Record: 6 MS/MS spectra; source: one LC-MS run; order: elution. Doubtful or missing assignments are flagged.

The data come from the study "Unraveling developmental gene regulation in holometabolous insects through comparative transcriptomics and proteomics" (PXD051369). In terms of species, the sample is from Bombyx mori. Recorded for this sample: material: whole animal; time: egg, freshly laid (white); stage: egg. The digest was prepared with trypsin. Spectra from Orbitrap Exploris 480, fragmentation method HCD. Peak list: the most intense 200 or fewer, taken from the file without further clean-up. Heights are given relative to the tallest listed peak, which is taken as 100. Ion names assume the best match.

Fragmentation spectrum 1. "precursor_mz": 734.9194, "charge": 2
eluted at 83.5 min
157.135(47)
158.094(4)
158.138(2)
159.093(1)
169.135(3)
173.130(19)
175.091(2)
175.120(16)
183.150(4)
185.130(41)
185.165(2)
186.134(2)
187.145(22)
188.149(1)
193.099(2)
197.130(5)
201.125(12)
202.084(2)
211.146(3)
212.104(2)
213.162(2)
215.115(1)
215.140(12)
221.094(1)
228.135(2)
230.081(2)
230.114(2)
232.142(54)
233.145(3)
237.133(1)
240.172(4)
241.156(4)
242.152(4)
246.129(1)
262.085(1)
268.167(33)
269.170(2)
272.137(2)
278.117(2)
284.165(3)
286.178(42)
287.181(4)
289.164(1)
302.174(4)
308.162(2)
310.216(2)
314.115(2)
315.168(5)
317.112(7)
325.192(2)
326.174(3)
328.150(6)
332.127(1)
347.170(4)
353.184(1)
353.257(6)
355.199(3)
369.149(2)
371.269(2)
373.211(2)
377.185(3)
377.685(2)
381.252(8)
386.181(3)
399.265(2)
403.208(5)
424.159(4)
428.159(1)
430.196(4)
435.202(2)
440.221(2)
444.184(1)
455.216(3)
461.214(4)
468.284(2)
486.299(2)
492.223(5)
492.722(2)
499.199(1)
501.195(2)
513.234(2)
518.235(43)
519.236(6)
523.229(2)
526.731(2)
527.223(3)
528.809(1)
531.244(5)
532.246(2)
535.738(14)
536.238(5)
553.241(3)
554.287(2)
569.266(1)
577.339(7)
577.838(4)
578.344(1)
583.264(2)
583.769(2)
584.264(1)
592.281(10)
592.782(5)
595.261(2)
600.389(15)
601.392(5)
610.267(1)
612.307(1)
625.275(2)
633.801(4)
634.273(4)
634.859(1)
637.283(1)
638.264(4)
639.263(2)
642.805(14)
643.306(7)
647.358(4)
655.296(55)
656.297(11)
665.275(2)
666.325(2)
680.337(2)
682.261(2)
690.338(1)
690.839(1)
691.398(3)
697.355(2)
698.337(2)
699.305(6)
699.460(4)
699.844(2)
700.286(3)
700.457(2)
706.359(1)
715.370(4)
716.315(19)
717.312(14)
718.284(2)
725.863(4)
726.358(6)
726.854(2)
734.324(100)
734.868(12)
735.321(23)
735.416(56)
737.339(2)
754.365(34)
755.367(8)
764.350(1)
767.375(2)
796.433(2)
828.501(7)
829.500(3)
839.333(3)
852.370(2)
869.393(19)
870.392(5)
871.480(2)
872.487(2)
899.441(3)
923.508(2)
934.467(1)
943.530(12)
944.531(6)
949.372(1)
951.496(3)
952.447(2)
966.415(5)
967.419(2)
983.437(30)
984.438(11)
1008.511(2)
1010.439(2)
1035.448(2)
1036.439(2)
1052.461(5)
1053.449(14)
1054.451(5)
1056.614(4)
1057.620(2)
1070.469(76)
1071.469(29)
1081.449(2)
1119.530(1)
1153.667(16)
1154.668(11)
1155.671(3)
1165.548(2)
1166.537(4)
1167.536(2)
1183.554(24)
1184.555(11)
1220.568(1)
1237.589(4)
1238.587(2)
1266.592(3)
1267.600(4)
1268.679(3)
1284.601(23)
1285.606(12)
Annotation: y1 +R (175.120), y5 (600.389), y6 +V (699.460), y7 +E (828.501), y8 +D (943.530), y9 +L (1056.614), y9 2+ (528.809), y10 +P (1153.667), y10 2+ (577.339), b2 +SI (201.125), b3 +N (315.168), b12 2+ (647.358), y1-NH3 (158.094), a2 (173.130), y10 2+ M+1 (577.838), y10 2+ M+2 (578.344), y5 M+1 (601.392), y6 M+1 (700.457), y7 M+1 (829.500), y8 M+1 (944.531), y9 M+1 (1057.620), y10 M+1 (1154.668), y10 M+2 (1155.671)
Match: SINPLDEVPSKLR with an M+1 precursor, probability 90%
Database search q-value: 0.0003; Order not fixed by the main ion series: S1-I2, P9-L12

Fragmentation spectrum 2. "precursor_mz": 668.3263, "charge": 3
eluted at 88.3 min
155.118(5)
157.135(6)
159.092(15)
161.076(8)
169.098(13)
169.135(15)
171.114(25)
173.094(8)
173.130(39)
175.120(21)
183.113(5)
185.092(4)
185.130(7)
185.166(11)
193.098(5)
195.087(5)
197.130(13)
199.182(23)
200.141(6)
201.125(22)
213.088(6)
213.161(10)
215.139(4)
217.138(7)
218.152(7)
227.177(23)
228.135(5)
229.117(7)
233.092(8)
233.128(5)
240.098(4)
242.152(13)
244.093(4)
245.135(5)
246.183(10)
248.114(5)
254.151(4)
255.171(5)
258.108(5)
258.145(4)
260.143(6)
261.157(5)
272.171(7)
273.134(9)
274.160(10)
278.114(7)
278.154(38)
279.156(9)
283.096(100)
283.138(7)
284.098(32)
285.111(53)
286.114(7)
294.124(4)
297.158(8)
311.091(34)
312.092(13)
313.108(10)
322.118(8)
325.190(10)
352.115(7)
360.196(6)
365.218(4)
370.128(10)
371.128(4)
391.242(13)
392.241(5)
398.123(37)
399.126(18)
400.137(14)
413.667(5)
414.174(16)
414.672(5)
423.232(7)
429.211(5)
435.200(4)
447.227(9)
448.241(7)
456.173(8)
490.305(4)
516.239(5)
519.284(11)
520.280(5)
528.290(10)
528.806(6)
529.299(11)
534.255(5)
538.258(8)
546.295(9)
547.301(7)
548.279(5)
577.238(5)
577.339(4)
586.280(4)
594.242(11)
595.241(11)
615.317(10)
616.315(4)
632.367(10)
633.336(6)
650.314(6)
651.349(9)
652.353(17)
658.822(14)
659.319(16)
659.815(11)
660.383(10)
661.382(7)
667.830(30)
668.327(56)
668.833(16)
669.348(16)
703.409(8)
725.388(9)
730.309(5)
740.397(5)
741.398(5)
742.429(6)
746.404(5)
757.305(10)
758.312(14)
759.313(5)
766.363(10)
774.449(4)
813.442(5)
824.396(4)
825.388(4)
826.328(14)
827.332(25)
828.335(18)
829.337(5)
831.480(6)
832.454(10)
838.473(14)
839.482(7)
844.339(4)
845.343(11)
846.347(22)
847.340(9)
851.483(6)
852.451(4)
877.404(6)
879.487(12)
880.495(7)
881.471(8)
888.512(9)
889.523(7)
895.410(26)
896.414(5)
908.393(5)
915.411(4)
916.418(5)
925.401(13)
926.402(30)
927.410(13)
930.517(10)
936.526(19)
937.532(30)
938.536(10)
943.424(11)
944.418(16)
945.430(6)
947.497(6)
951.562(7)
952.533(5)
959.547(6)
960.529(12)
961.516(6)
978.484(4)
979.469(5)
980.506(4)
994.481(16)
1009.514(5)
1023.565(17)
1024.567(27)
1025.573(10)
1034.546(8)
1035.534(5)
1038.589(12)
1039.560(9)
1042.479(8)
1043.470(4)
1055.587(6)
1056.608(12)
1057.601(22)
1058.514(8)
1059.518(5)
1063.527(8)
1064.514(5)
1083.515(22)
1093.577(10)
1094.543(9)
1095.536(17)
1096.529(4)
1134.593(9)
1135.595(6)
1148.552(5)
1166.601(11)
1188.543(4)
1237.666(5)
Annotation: y2 +VK (246.183), y4 +SD (448.241), y5 +A (519.284), y5 2+ (260.143), y6 +I (632.367), y7 +A (703.409), y8 +E (832.454), b3 +EFH (414.174), b4 +Y (577.238), b7 +GPD (846.347), b9 +PV (1042.479), b8-H2O (925.401), b8-H2O M+1 (926.402), b8-H2O M+2 (927.410)
Match: EFHYGPDPVQEAIASDVK with an M+1 precursor, probability 85%
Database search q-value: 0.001; Taxon: Bombyx mori; Order not fixed by the main ion series: E1-H3, G5-D7, P8-V9, S15-D16, V17-K18

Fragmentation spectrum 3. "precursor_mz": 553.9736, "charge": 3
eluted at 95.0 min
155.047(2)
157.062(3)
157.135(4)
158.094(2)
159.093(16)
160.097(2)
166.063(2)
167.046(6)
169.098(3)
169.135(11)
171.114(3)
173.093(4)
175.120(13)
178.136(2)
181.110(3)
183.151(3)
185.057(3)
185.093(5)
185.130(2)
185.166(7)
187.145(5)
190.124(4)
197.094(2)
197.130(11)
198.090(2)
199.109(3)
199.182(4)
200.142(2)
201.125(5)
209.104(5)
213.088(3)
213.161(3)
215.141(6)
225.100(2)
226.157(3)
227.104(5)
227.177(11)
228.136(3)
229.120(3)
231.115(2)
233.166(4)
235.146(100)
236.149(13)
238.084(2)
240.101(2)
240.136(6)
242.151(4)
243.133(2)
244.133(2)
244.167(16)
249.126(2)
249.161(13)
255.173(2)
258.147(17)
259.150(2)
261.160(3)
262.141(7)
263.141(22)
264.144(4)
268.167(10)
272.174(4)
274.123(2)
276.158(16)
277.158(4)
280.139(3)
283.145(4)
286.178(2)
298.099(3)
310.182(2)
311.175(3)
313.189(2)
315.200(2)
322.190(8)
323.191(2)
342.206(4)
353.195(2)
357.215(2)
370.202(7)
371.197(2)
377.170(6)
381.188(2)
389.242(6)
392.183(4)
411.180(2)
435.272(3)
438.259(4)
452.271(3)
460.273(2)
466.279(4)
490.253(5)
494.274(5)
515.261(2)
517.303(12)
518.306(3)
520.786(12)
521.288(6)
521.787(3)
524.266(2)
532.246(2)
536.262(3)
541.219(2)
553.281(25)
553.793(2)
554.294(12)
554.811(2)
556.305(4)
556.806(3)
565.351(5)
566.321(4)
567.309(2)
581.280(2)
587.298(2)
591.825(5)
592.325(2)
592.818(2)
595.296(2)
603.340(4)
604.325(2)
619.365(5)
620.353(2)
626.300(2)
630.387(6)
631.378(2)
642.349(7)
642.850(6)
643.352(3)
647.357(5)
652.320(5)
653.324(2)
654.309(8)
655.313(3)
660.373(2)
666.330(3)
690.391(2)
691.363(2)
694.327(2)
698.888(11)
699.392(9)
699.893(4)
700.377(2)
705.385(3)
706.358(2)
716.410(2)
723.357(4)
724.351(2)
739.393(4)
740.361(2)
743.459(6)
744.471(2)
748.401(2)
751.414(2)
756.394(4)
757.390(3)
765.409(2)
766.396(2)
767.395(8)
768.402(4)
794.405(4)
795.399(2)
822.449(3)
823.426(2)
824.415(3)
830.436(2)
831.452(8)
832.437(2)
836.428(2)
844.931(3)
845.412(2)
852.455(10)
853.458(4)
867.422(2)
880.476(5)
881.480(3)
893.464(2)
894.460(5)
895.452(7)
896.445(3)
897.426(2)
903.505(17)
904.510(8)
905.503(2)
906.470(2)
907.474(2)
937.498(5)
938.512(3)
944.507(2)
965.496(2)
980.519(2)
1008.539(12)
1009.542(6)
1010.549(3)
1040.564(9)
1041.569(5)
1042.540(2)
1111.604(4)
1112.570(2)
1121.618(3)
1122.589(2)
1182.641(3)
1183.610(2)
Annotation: y2 +EK (276.158), y3 +I (389.242), y5 +GA (517.303), y6 +I (630.387), y8 +C[Carbamidomethyl]L (903.505), y9 +H (1040.564), y9 2+ (520.786), y10 +A (1111.604), y10 2+ (556.305), y11 +A (1182.641), y11 2+ (591.825), y12 2+ +T (642.349), y13 2+ +L (698.888), b2 +YV (263.141), y2-H2O (258.147), a2 (235.146), int. IGA (242.151), int. TAA (244.133), int. LTA-H2O (268.167), int. LTA (286.178), int. LTAA (357.215), int. GAIE (371.197), int. HC[Carbamidomethyl]LI (524.266), a2 M+1 (236.149), y2-H2O M+1 (259.150), b2 M+1 (264.144), y2 M+1 (277.158), y5 M+1 (518.306), y9 2+ M+1 (521.288), y9 2+ M+2 (521.787), y10 2+ M+1 (556.806), y11 2+ M+1 (592.325), y12 2+ M+1 (642.850), y12 2+ M+2 (643.352), y13 2+ M+1 (699.392), y13 2+ M+2 (699.893), y8 M+1 (904.510), y9 M+1 (1041.569)
Match: YVLTAAHC[Carbamidomethyl]LIGAIEK with an M+1 precursor, probability 99%
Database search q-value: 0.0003; Taxon: Bombyx mori; Order not fixed by the main ion series: Y1-V2, C8-L9, G11-A12, E14-K15

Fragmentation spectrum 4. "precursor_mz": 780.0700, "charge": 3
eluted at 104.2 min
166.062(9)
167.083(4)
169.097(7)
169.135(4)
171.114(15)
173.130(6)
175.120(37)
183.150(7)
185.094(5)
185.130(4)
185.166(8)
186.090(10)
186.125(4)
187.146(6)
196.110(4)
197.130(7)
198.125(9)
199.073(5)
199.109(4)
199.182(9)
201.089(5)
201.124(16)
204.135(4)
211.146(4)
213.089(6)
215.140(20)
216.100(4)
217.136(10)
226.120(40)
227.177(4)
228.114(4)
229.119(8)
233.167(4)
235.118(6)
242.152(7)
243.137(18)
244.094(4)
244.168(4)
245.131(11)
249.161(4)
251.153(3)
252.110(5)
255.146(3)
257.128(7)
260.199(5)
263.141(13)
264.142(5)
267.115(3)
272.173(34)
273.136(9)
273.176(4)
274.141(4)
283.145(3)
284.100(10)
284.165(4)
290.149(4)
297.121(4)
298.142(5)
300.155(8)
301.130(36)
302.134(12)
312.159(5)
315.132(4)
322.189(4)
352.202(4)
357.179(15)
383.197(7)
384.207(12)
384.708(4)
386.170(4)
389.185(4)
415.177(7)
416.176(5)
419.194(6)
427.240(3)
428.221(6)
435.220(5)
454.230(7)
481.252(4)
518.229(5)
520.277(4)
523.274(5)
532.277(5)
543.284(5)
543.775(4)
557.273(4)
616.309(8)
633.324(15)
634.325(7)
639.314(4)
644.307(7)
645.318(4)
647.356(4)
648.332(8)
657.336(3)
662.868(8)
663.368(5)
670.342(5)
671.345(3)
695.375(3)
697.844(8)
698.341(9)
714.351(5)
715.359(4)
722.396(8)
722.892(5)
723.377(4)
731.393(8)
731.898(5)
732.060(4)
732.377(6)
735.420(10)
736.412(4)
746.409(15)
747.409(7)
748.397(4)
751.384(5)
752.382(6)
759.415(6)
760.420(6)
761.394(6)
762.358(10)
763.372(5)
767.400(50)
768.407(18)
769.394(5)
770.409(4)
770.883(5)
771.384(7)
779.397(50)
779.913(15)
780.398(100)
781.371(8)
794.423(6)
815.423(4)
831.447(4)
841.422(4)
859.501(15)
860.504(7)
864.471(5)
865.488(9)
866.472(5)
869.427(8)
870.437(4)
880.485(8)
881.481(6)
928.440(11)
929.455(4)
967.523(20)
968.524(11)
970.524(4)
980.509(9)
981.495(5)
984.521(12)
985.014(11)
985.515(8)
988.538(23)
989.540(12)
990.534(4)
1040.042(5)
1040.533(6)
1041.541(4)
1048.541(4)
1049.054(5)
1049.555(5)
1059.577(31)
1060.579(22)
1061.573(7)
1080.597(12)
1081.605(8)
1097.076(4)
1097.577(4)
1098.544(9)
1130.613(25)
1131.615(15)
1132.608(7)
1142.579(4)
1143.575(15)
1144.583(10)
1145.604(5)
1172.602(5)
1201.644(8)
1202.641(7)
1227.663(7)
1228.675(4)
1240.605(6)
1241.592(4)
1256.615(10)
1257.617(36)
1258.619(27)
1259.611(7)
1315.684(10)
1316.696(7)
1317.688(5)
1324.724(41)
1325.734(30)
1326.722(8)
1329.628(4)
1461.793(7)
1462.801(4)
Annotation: y1 +R (175.120), y2 +P (272.173), y5 +GHG (523.274), y6 +F (670.342), y7 +P (767.400), y7 2+ (384.207), y8 +L (880.485), y9 +S (967.523), y10 +L (1080.597), y11 +F (1227.663), y12 +P (1324.724), y12 2+ (662.868), y13 +H (1461.793), y13 2+ (731.393), y17 2+ (984.521), y18 2+ +Q (1048.541), y19 2+ +P (1097.076), b11 (1257.617), y2-NH3 (255.146), y10-NH3 2+ (532.277), y13-H2O 2+ (722.396), y18-NH3 2+ (1040.042), int. GHG (252.110), int. TIH (352.202), int. PQY (389.185), int. PQYE (518.229), y2 M+1 (273.176), y7 2+ M+1 (384.708), y12 2+ M+1 (663.368), y6 M+1 (671.345), y13-H2O 2+ M+1 (722.892), y13 2+ M+1 (731.898), y7 M+1 (768.407), y8 M+1 (881.481), y9 M+1 (968.524), y17 2+ M+1 (985.014), y17 2+ M+2 (985.515), y10 M+1 (1081.605), y19 2+ M+1 (1097.577), y11 M+1 (1228.675), b11 M+1 (1258.619), y12 M+1 (1325.734), y13 M+1 (1462.801)
Match: GSPQYETIHPFLSLPFGHGPR with an M+1 precursor, probability 99%
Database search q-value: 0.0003; Order not fixed by the main ion series: G1-S2, Y5-I8, G17-G19

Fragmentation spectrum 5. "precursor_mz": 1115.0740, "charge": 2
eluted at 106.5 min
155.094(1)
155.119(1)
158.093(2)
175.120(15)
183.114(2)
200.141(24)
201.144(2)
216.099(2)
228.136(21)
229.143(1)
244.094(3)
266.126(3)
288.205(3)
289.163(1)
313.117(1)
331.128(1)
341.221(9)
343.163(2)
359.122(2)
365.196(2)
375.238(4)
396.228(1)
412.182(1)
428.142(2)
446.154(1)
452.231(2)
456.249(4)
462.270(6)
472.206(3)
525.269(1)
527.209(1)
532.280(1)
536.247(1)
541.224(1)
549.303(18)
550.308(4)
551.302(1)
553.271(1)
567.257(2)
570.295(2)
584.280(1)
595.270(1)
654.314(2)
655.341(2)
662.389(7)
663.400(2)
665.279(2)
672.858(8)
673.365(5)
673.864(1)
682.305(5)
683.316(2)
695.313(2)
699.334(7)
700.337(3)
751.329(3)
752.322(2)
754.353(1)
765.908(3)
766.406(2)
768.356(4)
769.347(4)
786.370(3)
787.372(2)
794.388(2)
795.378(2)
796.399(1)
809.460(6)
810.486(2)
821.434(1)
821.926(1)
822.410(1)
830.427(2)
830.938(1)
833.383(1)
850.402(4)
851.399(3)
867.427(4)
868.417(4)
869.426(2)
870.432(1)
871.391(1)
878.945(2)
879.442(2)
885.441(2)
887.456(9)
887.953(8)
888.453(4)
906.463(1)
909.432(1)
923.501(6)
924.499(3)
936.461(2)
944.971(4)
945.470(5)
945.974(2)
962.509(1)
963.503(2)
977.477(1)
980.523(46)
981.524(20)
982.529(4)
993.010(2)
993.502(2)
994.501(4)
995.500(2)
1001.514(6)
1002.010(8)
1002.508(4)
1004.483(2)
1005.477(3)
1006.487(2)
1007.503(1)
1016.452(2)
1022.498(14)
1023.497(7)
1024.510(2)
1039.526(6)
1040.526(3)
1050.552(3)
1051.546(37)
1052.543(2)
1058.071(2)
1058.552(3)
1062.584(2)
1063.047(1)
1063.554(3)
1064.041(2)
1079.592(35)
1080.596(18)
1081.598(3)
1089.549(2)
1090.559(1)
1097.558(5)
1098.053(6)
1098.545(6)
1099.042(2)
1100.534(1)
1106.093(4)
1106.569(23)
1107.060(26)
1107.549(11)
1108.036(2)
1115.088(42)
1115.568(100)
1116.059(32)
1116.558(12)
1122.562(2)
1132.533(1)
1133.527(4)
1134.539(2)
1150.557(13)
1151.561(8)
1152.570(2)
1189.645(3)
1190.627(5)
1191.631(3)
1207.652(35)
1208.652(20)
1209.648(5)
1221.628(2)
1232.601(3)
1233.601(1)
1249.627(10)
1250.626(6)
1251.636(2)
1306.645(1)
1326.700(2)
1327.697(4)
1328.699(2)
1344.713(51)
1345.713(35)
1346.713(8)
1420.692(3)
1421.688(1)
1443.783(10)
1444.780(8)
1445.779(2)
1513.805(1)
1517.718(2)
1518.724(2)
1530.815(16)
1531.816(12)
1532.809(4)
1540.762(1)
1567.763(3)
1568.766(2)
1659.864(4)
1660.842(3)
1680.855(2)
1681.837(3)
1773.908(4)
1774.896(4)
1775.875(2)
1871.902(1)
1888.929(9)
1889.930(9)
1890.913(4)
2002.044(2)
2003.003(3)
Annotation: y1 +R (175.120), y2 +L (288.205), y3 +S (375.238), y4 +S (462.270), y5 +S (549.303), y6 +I (662.389), y7 +F (809.460), y8 +N (923.501), y9 +G (980.523), y10 +V (1079.592), y11 +Q (1207.652), y12 +H (1344.713), y12 2+ (672.858), y13 +V (1443.783), y14 +S (1530.815), y14 2+ (765.908), y15 +E (1659.864), y15 2+ (830.427), y16 +N (1773.908), y16 2+ (887.456), y17 +D (1888.929), y17 2+ (944.971), y18 2+ +L (1001.514), b2 +NL (228.136), b3 +L (341.221), b4 +D (456.249), b5 +N (570.295), b6 +E (699.334), b7 +S (786.370), b8 +V (885.441), b9 +H (1022.498), b10 +Q (1150.557), b11 +V (1249.627), b12 +G (1306.645), b13 +N (1420.692), b14 +F (1567.763), b15 +I (1680.855), y1-NH3 (158.093), y5-NH3 (532.280), y9-H2O (962.509), y9-NH3 (963.503), y11-H2O (1189.645), y11-NH3 (1190.627), y12-H2O (1326.700), y12-NH3 (1327.697), y15-H2O 2+ (821.434), y16-NH3 2+ (878.945), y17-NH3 (1871.902), y17-NH3 2+ (936.461), b5-NH3 (553.271), b6-NH3 (682.305), b7-H2O (768.356), b7-NH3 (769.347), b8-H2O (867.427), b8-NH3 (868.417), b9-H2O (1004.483), b9-NH3 (1005.477), b10-NH3 (1133.527), b11-NH3 (1232.601), a2 (200.141), a9 (994.501), a10 (1122.562), a11 (1221.628), precursor-NH3 2+ (1106.569), int. NE-CO (216.099), int. NE (244.094), int. HQ (266.126), int. NES-H2O (313.117), int. NES (331.128), int. LDN (343.163), int. DNE (359.122), int. VHQ (365.196), int. DNES (446.154), int. SVHQ (452.231), int. LDNE (472.206), a2 M+1 (201.144), y5 M+1 (550.308), y12 2+ M+1 (673.365), y12 2+ M+2 (673.864), b6 M+1 (700.337), y14 2+ M+1 (766.406), b7 M+1 (787.372), b8-NH3 M+1 (869.426), b8-NH3 M+2 (870.432), y16-NH3 2+ M+1 (879.442), y16 2+ M+1 (887.953), y16 2+ M+2 (888.453), y8 M+1 (924.499), y17 2+ M+1 (945.470), y17 2+ M+2 (945.974), y9 M+1 (981.524), y9 M+2 (982.529), a9 M+1 (995.500), y18 2+ M+1 (1002.010), y18 2+ M+2 (1002.508), b9-NH3 M+1 (1006.487), b9 M+1 (1023.497), b9 M+2 (1024.510), y10 M+1 (1080.596), y10 M+2 (1081.598), b10-NH3 M+1 (1134.539), b10 M+1 (1151.561), b10 M+2 (1152.570), y11-NH3 M+1 (1191.631), y11 M+1 (1208.652), y11 M+2 (1209.648), b11-NH3 M+1 (1233.601), b11 M+1 (1250.626), b11 M+2 (1251.636), y12-NH3 M+1 (1328.699), y12 M+1 (1345.713), y12 M+2 (1346.713), b13 M+1 (1421.688), y13 M+1 (1444.780), y13 M+2 (1445.779), y14 M+1 (1531.816), y14 M+2 (1532.809), b14 M+1 (1568.766), y17 M+1 (1889.930)
Match: NLLDNESVHQVGNFISSSLR, probability 75%

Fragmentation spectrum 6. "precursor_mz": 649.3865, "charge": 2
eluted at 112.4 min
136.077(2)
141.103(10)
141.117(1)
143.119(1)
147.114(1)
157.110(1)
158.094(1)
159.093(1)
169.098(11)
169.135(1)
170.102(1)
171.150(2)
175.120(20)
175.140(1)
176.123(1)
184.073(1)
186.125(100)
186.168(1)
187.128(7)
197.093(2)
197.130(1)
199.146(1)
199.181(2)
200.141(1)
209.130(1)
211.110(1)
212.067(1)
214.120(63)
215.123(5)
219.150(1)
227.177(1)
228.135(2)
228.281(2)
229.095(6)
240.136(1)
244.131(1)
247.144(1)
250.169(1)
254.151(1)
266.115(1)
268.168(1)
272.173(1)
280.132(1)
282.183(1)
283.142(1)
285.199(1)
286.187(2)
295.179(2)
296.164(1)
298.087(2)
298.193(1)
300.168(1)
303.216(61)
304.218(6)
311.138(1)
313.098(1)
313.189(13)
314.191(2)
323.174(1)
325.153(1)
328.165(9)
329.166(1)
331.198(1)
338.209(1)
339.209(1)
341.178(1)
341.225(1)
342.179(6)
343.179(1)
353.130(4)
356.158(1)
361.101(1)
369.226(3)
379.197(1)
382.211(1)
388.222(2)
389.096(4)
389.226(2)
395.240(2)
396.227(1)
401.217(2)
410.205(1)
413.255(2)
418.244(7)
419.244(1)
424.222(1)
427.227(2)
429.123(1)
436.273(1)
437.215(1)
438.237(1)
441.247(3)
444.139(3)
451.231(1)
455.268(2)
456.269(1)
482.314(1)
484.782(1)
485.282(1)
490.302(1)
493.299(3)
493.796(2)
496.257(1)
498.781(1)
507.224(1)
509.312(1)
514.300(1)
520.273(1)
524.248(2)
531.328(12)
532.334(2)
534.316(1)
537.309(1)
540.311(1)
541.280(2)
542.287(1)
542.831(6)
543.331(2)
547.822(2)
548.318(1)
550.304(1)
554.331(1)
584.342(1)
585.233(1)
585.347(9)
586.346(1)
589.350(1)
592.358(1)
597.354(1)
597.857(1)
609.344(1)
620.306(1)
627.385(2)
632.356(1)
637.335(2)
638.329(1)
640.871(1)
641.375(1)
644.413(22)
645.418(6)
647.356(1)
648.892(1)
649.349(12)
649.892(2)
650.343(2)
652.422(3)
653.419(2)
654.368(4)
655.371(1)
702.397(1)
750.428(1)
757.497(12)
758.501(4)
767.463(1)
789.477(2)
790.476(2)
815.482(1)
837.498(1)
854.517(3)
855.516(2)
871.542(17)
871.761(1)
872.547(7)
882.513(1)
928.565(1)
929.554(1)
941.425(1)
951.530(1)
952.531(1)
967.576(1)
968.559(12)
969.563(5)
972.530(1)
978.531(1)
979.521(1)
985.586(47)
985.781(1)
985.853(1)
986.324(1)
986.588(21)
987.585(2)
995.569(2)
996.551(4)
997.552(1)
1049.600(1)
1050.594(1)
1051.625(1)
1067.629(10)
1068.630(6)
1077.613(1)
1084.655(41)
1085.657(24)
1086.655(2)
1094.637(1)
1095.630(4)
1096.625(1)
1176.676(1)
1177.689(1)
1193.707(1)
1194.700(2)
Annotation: y1 +R (175.120), y2 +K (303.216), y3 +D (418.244), y4 +I (531.328), y5 +I (644.413), y6 +L (757.497), y7 +N (871.542), y7 2+ (436.273), y8 +N (985.586), y8 2+ (493.299), y9 +V (1084.655), y9 2+ (542.831), b2 +NV (214.120), b3 +V (313.189), b5 +NN (541.280), y1-H2O (157.110), y1-NH3 (158.094), y2-NH3 (286.187), y3-NH3 (401.217), y4-NH3 (514.300), y5-NH3 (627.385), y7-NH3 (854.517), y8-H2O (967.576), y8-NH3 (968.559), y8-NH3 2+ (484.782), y9-NH3 (1067.629), y9-NH3 2+ (534.316), b2-NH3 (197.093), b3-H2O (295.179), b3-NH3 (296.164), b4-NH3 (410.205), b5-NH3 (524.248), b6-NH3 (637.335), b9-NH3 (978.531), a2 (186.125), precursor-NH3 2+ (640.871), int. VV-CO (171.150), int. VV (199.146), int. LI-CO (199.181), int. NL-CO (200.141), int. LI (227.177), int. NL (228.135), int. NN (229.095), int. DK (244.131), int. VNN (328.165), int. NNL (342.179), int. VNNL (441.247), y1 M+1 (176.123), a2 M+1 (187.128), b2 M+1 (215.123), y2 M+1 (304.218), b3 M+1 (314.191), int. VNN M+1 (329.166), int. NNL M+1 (343.179), y3 M+1 (419.244), y8-NH3 2+ M+1 (485.282), y4 M+1 (532.334), b5 M+1 (542.287), y9 2+ M+1 (543.331), precursor-NH3 2+ M+1 (641.375), y5 M+1 (645.418), y6 M+1 (758.501), y7-NH3 M+1 (855.516), y7 M+1 (872.547), y8-NH3 M+1 (969.563), y9-NH3 M+1 (1068.630), y9 M+1 (1085.657), y9 M+2 (1086.655)
Match: NVVNNLIIDKR, probability 99%
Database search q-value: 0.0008; Order not fixed by the main ion series: N1-V2